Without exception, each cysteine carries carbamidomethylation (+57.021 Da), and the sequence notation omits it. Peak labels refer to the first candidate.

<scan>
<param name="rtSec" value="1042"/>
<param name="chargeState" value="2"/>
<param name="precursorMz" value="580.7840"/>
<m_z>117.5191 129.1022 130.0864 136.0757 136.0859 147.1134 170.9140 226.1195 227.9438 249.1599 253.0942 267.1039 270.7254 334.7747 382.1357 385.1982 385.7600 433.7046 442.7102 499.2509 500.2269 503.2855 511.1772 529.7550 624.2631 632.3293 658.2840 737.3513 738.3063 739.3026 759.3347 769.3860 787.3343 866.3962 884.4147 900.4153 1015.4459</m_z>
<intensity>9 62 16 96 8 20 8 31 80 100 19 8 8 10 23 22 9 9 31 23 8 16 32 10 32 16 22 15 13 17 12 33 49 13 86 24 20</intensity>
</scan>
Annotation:
ion	m/z
y1	147.1134
y4	503.2855
y5	632.3293
y6	769.3860
y6++	385.1982
y7	884.4147
y7++	442.7102
y8++	499.2509
b5	658.2840
b6	787.3343
b7	900.4153
y1-H2O	129.1022
y1-NH3	130.0864
y7-H2O	866.3962
y7-H2O++	433.7046
a2	249.1599
a6	759.3347
internal-DH	253.0942
internal-DHE	382.1357
internal-DHEE	511.1772
immonium Y	136.0757
Assignment: YIDHEELNK
Certainty: 0.99
Modifications: none; Molecular formula: C51H77N13O18; Matched intensity: 72%; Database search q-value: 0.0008; Observed mass: 1159.553 Da; Order not shown by the fragments: none

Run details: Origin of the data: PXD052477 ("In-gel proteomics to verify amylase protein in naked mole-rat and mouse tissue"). Species listed for the study: Mus musculus and Heterocephalus glaber. The sample: extract: in-gel tryptic digest. Digested with trypsin. Which instrument and fragmentation? Orbitrap Exploris 480 and HCD.